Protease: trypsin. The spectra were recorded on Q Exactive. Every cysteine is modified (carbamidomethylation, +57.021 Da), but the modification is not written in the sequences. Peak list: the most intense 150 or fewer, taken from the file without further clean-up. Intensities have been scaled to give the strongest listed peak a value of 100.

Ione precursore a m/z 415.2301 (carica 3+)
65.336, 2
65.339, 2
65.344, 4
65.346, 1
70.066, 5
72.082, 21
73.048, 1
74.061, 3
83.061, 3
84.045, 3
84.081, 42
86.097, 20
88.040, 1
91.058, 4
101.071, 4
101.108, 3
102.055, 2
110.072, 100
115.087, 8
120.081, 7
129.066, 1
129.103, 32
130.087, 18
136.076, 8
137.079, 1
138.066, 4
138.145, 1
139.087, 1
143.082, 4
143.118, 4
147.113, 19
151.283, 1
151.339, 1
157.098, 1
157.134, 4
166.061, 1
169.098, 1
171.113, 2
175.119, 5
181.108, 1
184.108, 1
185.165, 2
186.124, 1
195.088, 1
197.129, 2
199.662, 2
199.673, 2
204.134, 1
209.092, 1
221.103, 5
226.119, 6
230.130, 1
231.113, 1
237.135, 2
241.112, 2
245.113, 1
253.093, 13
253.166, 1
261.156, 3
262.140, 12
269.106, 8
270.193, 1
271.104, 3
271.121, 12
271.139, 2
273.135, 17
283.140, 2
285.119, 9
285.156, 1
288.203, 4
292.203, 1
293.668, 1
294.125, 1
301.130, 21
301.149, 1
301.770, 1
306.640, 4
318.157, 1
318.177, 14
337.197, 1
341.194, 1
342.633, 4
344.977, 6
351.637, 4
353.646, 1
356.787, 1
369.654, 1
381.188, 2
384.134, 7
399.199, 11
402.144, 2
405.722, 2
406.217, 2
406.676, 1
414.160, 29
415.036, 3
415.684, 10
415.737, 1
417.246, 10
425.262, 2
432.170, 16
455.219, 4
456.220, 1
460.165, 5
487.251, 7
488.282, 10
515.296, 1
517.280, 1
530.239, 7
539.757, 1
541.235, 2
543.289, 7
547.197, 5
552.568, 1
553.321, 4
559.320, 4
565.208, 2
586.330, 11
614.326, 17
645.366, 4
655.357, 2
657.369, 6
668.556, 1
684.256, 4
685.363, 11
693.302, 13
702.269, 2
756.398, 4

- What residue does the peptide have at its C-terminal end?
  Lysine, written K.

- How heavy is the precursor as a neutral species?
  It is 1242.668 Da, since (m/z − 1.00728) × 3 gives that value.

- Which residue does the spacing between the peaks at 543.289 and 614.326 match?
  Measured gap 71.037 versus residue mass 71.037: a match to alanine (A).

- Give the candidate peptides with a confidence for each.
  #1 IRDTGAAAAVGNK (confidence 99%)

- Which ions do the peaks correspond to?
    84.081 immonium K-17
  129.103 y(1)-18
  72.082 immonium V
  86.097 immonium L/I
  147.113 y(1)
  130.087 y(1)-17
  614.326 b(6)
  318.177 y(3)
  685.363 b(7)
  586.330 a(6)
  488.282 y(5)
  417.246 y(4)
  543.289 b(5)
  657.369 a(7)
  559.320 y(6)
  756.398 b(8)
  261.156 y(2)
  74.061 y(1)^2
  101.108 immonium K
  271.139 internal-VGN
  515.296 a(5)
  184.108 b(3)-18^2
  301.149 y(3)-17
  88.040 immonium D
  270.193 b(2)
  253.166 b(2)-17
  285.156 internal-AAAA

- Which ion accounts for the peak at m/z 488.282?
  Peak m/z 488.282 -> y(5): the last 5 residues (AVGNK), charge 1+.

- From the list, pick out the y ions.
  y1, y2, y3, y4, y5 and y6.

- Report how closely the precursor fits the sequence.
  Using the theoretical m/z of 415.2300, one obtains an error of +0.3 ppm.

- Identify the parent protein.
  Lipoprotein (FUT82_13800, A0A0B7GT51, Treponema phagedenis), residues 100 to 112.